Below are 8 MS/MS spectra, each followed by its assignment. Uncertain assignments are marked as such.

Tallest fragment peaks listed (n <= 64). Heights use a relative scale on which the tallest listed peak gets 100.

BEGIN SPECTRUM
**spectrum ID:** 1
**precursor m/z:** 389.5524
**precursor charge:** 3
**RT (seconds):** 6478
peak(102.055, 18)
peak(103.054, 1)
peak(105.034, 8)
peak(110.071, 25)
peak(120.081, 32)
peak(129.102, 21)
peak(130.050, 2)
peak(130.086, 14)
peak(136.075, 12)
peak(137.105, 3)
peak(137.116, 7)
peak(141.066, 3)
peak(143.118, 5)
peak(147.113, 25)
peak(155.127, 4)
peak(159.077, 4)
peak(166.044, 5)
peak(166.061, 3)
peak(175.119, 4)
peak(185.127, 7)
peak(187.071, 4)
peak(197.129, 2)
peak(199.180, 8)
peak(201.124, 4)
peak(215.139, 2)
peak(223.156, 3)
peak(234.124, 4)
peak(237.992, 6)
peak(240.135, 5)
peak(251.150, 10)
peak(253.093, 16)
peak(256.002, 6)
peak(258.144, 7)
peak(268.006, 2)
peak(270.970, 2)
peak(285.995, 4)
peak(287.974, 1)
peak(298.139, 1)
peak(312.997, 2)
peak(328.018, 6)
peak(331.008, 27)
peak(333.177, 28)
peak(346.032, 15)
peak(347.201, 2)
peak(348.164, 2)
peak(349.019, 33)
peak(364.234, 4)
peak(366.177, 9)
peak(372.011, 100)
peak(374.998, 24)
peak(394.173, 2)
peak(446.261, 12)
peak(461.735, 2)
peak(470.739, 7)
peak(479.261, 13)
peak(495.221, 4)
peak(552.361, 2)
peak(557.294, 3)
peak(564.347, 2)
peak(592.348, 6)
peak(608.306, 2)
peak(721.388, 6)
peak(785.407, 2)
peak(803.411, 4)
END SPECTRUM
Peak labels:
147.113	y1 +K
333.177	y3 +GE
446.261	y4 +I
803.411	y7 +DLQ[Deamidated]
470.739	y8²⁺ +H
364.234	b3 +LLH
479.261	b4 +D
240.135	b4²⁺
592.348	b5 +L
721.388	b6 +Q[Deamidated]
129.102	y1-H2O
130.086	y1-NH3
258.144	y2-H2O
557.294	y5-H2O
785.407	y7-H2O
461.735	y8-H2O²⁺
199.180	a2
564.347	a5
366.177	int. LHD
495.221	int. HDLQ[Deamidated]
102.055	Imm-E
110.071	Imm-H
Proposed peptide: LLHDLQ[Deamidated]IGEK
Chance of being right: 99%
Other candidates: n/a

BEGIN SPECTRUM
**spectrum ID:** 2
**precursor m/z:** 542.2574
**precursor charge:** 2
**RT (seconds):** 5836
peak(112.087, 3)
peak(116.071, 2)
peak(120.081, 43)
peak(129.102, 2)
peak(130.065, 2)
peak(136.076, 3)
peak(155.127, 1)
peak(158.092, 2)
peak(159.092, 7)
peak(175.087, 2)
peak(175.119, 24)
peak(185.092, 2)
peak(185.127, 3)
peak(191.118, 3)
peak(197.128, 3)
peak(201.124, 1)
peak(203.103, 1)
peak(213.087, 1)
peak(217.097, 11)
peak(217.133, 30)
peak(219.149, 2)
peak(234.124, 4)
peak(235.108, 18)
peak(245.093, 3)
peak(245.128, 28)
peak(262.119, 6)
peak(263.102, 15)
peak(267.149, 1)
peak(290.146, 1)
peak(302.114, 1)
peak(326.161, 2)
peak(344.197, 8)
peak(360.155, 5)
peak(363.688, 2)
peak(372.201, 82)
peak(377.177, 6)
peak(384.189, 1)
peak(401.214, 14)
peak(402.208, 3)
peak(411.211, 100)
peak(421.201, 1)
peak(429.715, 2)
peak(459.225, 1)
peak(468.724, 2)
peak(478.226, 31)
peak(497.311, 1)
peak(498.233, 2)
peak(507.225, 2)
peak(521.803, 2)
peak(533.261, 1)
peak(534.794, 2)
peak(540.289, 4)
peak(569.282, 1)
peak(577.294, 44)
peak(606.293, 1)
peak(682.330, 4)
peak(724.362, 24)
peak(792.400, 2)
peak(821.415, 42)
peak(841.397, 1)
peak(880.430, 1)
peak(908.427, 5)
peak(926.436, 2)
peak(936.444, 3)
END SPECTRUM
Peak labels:
175.119	y1 +R
290.146	y2 +D
377.177	y3 +S
478.226	y4 +T
577.294	y5 +V
724.362	y6 +F
821.415	y7 +P
411.211	y7²⁺
936.444	y8 +N[Deamidated]
468.724	y8²⁺
263.102	b2 +FN[Deamidated]
360.155	b3 +P
507.225	b4 +F
606.293	b5 +V
158.092	y1-NH3
402.208	y7-H2O²⁺
245.093	b2-H2O
235.108	a2
185.092	int. N[Deamidated]P-CO
201.124	int. VT
213.087	int. N[Deamidated]P
217.133	int. PF-CO
245.128	int. PF
344.197	int. PFV
459.225	int. N[Deamidated]PFV
112.087	Imm-R-NH3
120.081	Imm-F
Proposed peptide: FN[Deamidated]PFVTSDR
Chance of being right: 99%
Other candidates: n/a

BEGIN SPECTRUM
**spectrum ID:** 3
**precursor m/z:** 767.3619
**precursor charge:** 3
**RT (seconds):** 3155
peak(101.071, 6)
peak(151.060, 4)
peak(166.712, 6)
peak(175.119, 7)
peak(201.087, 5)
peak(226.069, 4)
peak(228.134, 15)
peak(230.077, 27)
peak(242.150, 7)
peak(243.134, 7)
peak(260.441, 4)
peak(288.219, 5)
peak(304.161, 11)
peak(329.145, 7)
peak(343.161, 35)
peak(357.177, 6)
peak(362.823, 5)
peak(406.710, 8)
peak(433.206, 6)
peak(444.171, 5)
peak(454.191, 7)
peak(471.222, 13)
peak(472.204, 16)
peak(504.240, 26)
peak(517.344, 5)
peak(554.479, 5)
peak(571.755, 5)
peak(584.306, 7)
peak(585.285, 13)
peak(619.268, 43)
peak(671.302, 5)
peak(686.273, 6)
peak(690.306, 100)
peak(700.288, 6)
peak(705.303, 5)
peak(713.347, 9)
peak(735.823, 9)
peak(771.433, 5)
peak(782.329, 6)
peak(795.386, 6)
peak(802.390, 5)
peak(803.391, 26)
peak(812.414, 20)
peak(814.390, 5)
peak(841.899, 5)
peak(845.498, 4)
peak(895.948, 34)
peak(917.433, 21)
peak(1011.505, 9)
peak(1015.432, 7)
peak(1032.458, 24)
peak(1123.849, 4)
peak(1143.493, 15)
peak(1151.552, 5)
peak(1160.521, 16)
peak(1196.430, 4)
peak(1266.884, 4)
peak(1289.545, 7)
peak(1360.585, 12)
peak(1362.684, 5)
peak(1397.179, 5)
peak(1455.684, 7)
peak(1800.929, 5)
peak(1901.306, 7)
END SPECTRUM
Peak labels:
175.119	y1 +R
304.161	y2 +E
433.206	y3 +E
504.240	y4 +A
619.268	y5 +D
690.306	y6 +A
803.391	y7 +L
917.433	y8 +N
1032.458	y9 +D
1160.521	y10 +Q
1360.585	y12 +AE
230.077	b2 +ND
343.161	b3 +L
472.204	b4 +Q[Deamidated]
585.285	b5 +L
713.347	b6 +Q
812.414	b7 +V
1011.505	b9 +QA
1015.432	y9-NH3
1143.493	y10-NH3
571.755	y10-H2O²⁺
735.823	y13-H2O²⁺
454.191	b4-H2O
795.386	b7-NH3
201.087	int. AE
228.134	int. QV
242.150	int. LQ
243.134	int. LQ[Deamidated]
329.145	int. QAE
444.171	int. AEQD
471.222	int. QDNL
101.071	Imm-Q
Proposed peptide: NDLQ[Deamidated]LQVQAEQDNLADAEER
Chance of being right: 70%
Other candidates: NDLQLQ[Deamidated]VQAEQDNLADAEER (25%)
Positional isomers that this scan does not fully resolve.

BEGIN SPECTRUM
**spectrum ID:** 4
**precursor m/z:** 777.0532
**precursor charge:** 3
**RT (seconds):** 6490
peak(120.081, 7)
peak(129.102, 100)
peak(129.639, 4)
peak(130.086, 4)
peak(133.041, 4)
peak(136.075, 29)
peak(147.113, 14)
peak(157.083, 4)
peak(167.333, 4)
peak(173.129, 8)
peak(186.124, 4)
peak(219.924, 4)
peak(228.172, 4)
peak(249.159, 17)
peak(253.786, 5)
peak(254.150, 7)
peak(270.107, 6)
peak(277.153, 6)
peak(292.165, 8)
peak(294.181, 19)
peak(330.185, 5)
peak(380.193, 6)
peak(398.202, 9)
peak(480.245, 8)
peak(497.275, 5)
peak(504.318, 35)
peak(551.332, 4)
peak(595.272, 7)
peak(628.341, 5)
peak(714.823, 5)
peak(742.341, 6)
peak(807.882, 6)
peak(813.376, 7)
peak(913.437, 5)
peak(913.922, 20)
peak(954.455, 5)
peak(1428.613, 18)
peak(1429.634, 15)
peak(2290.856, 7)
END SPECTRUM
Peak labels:
147.113	y1 +K
294.181	y2 +F
480.245	y4 +GE
595.272	y5 +N[Deamidated]
742.341	y6 +F
813.376	y7 +A
714.823	y12²⁺
277.153	b2 +LY
504.318	b4 +KV
129.102	y1-H2O
130.086	y1-NH3
249.159	a2
270.107	int. PDG
398.202	int. PDGK
120.081	Imm-F
136.075	Imm-Y
Proposed peptide: LYKVPDGKPENQFAFN[Deamidated]GEFK
Chance of being right: 90%
Other candidates: n/a

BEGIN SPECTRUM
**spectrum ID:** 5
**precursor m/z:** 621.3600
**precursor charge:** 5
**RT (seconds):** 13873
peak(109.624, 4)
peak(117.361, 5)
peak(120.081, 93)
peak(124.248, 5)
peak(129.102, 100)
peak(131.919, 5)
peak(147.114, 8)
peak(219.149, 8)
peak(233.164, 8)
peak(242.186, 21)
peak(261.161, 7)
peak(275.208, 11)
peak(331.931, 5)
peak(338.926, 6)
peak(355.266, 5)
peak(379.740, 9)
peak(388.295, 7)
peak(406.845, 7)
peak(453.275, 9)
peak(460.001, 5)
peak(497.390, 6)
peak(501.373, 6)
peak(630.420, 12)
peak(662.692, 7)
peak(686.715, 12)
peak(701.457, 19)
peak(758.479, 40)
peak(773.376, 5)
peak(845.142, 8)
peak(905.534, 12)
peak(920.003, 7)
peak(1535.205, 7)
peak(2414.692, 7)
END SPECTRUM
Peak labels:
147.114	y1 +K
275.208	y2 +K
388.295	y3 +L
501.373	y4 +I
630.420	y5 +E
701.457	y6 +A
758.479	y7 +G
379.740	y7²⁺
905.534	y8 +F
453.275	y8²⁺
242.186	b2 +KL
920.003	b17²⁺
662.692	b18³⁺ +F
129.102	y1-H2O
233.164	int. LF-CO
261.161	int. LF
120.081	Imm-F
Proposed peptide: KLGGSQEDQIKNAIDKLFVLFGAEILKK
Chance of being right: 90%
Other candidates: n/a

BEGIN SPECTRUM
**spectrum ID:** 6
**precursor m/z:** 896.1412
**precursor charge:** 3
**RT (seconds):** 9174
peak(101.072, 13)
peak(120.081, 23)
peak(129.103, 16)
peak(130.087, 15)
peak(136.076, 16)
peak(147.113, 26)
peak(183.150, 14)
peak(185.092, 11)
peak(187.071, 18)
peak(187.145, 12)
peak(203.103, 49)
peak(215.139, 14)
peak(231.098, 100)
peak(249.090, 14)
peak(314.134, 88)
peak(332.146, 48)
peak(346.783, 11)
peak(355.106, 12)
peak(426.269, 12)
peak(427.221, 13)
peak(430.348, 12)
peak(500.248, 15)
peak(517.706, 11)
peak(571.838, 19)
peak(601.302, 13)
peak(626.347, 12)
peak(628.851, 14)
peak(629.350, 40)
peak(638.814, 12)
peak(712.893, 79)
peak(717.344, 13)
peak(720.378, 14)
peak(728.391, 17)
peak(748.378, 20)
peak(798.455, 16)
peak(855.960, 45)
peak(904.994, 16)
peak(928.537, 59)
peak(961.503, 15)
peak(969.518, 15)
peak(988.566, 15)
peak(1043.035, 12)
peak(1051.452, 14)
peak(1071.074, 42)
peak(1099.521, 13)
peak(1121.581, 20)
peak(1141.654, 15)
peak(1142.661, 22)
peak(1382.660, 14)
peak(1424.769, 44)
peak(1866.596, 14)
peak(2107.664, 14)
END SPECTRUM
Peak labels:
147.113	y1 +K
1141.654	y10
628.851	y11²⁺ +N[Deamidated]
1424.769	y13 +PA
712.893	y13²⁺
904.994	y17²⁺
1071.074	y20²⁺ +GFQ
1121.581	y21²⁺ +T
231.098	b2 +TE
332.146	b3 +T
129.103	y1-H2O
130.087	y1-NH3
314.134	b3-H2O
427.221	b4-H2O
203.103	a2
187.071	int. DA
187.145	int. TI-CO
215.139	int. TI
101.072	Imm-Q
120.081	Imm-F
Proposed peptide: TETITGFQVDAVPAN[Deamidated]GQTPIQRTIK
Chance of being right: 35%
Other candidates: TETITGFQVDAVPANGQ[Deamidated]TPIQRTIK (25%); TETITGFQVDAVPANGQTPIQ[Deamidated]RTIK (25%)
Positional isomers that this scan does not fully resolve.

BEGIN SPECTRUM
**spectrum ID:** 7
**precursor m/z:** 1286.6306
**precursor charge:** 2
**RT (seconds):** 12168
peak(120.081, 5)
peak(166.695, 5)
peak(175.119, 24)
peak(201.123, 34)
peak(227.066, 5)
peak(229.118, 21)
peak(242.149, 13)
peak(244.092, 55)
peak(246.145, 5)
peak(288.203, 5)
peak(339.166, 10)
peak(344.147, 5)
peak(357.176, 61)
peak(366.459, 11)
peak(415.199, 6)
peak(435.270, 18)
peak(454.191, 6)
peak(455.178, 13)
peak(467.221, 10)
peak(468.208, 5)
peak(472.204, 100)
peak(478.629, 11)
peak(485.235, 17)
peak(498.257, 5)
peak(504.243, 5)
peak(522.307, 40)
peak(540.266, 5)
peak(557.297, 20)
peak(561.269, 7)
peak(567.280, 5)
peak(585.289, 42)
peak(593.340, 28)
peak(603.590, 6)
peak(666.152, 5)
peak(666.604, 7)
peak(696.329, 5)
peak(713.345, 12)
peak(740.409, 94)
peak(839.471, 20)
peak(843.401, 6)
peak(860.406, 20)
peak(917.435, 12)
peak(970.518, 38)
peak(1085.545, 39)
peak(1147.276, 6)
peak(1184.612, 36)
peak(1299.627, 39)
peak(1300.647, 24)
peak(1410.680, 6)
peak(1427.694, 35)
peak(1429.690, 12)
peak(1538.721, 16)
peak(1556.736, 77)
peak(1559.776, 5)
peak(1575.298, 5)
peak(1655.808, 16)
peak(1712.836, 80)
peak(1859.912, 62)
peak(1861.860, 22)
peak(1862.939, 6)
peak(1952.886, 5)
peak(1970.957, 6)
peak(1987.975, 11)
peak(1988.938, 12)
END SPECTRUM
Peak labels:
175.119	y1 +R
288.203	y2 +I
435.270	y3 +F
522.307	y4 +S
593.340	y5 +A
740.409	y6 +F
839.471	y7 +V
970.518	y8 +M
1085.545	y9 +D
1184.612	y10 +V
1299.627	y11 +D
1427.694	y12 +Q
1556.736	y13 +E
1655.808	y14 +V
1712.836	y15 +G
1859.912	y16 +F
1987.975	y17 +K
229.118	b2 +DI
357.176	b3 +Q
472.204	b4 +D
585.289	b5 +L
1410.680	y12-NH3
1538.721	y13-H2O
1970.957	y17-NH3
339.166	b3-H2O
454.191	b4-H2O
455.178	b4-NH3
567.280	b5-H2O
201.123	a2
557.297	a5
242.149	int. IQ
244.092	int. QD
120.081	Imm-F
Proposed peptide: DIQDLKFGVEQDVDMVFASFIR
Chance of being right: 90%
Other candidates: n/a

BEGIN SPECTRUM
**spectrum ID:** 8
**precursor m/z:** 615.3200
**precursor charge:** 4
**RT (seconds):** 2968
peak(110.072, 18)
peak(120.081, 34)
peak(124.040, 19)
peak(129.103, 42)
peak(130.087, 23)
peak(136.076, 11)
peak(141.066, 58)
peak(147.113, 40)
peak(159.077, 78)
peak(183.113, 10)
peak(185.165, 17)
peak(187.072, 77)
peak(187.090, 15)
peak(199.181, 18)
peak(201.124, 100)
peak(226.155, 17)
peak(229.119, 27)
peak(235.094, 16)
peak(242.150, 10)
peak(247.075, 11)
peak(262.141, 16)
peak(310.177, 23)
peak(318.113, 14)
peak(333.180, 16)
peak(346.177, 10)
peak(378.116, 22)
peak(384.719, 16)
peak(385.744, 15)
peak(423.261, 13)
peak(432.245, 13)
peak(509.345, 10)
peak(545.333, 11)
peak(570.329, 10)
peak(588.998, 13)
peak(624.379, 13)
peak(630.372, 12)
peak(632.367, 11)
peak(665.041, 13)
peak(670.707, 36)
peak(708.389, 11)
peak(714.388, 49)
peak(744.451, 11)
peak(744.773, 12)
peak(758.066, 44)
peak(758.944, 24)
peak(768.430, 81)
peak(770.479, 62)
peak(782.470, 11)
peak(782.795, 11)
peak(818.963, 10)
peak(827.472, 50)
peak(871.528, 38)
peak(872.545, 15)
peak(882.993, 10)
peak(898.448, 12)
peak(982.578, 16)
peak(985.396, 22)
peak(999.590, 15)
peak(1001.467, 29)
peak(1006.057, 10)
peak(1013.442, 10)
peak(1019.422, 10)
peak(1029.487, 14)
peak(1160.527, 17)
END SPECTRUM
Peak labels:
147.113	y1 +K
262.141	y2 +D
333.180	y3 +A
432.245	y4 +V
545.333	y5 +I
770.479	y7 +PK
385.744	y7²⁺
871.528	y8 +T
999.590	y9 +Q
630.372	y11²⁺ +FL
758.944	y14²⁺ +GSL
827.472	y15²⁺ +H
632.367	y17³⁺ +LQ
670.707	y18³⁺ +D
714.388	y19³⁺ +M
758.066	y20³⁺ +M
187.072	b2 +GE
318.113	b3 +M
129.103	y1-H2O
130.087	y1-NH3
818.963	y15-NH3²⁺
882.993	y16-NH3²⁺
159.077	a2
183.113	int. SL-H2O
201.124	int. SL
226.155	int. PK
229.119	int. DL
242.150	int. LQ
247.075	int. MD
378.116	int. MMD
509.345	int. PKIVA
110.072	Imm-H
120.081	Imm-F
Proposed peptide: GEMMDLQHGSLFLQTPKIVADK
Chance of being right: 99%
Other candidates: n/a

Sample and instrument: Species sampled: Homo sapiens. Peptides were produced with trypsin as the protease. Tandem mass spectra were obtained by HCD.